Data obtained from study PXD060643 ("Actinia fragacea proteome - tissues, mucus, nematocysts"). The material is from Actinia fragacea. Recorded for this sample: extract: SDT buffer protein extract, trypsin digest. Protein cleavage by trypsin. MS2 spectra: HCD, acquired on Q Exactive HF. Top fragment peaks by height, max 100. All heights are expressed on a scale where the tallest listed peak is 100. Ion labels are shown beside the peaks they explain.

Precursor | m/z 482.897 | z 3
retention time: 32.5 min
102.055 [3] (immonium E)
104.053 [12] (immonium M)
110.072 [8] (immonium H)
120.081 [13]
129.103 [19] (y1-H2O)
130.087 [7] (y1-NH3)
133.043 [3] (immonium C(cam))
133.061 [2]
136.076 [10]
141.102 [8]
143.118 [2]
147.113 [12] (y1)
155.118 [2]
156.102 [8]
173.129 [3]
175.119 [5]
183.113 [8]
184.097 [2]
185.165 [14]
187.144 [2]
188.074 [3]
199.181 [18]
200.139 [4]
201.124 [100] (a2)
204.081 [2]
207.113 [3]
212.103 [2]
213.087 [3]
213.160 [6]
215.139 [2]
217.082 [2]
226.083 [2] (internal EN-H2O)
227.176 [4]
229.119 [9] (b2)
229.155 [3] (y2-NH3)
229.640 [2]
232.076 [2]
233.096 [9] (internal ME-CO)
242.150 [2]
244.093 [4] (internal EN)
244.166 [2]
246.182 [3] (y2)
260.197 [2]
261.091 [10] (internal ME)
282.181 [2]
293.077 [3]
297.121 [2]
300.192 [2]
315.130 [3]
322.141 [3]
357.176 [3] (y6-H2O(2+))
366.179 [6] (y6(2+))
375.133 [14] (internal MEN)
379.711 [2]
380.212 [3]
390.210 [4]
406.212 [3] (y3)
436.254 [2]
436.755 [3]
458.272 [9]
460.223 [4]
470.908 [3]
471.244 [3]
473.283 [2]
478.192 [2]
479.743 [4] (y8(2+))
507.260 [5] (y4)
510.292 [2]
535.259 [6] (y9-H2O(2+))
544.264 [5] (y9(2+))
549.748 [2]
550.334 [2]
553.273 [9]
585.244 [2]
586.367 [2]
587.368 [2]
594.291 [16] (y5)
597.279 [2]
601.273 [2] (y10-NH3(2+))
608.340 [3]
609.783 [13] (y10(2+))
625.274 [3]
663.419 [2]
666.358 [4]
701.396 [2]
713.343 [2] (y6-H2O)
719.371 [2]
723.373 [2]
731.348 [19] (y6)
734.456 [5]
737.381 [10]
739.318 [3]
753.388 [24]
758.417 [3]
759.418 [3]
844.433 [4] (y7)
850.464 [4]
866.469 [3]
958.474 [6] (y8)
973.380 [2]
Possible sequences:
* DIMENIHSTC[Carbamidomethyl]VK | 99%
Chemical formula: C59H99N17O21S2
Intensity explained: 53%
Protein match: Glutamate dehydrogenase (LOC116301251, A0A6P8IH17)
Residues: 445-456
Observed mass: 1445.669 Da
Cleavage: one end was not made by the enzyme
Order not shown by the fragments: D1-I2